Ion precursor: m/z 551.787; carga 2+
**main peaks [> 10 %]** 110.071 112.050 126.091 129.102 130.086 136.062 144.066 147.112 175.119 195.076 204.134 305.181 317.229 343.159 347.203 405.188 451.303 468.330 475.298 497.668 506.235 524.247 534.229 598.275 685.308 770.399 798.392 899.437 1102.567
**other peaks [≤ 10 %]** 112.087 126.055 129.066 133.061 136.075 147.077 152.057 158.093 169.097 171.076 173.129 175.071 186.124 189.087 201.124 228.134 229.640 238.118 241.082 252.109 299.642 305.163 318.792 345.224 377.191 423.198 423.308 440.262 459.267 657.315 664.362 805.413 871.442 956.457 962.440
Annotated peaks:
| m/z | ion |
|---|---|
| 147.11 | y_1 |
| 204.13 | y_2 |
| 305.18 | y_3 |
| 685.31 | b_5 |
| 343.16 | b_5^2 |
| 798.39 | b_6 |
| 899.44 | b_7 |
| 956.46 | b_8 |
| 129.10 | y_1-H2O |
| 130.09 | y_1-NH3 |
| 186.12 | y_2-H2O |
| 201.12 | y_4-NH3^2 |
| 423.20 | a_3 |
| 657.32 | a_5 |
| 770.40 | a_6 |
| 871.44 | a_7 |
| 1102.57 | precursor |
| 110.07 | imm. H |
| 136.08 | imm. Y |
ID: (+26)-YFNPHLTGK (65%); or AGEIRGWEGK (10%)

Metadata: This sample is of Homo sapiens origin. Conditions of this sample: strain: HEK293T; material: cell lysate pulldown; extract: neutravidin affinity pulldown. The peptides come from proteins digested with trypsin. Data acquired on Orbitrap Exploris 480. Fragment peaks have been charge-reduced to 1+ wherever their charge could be determined.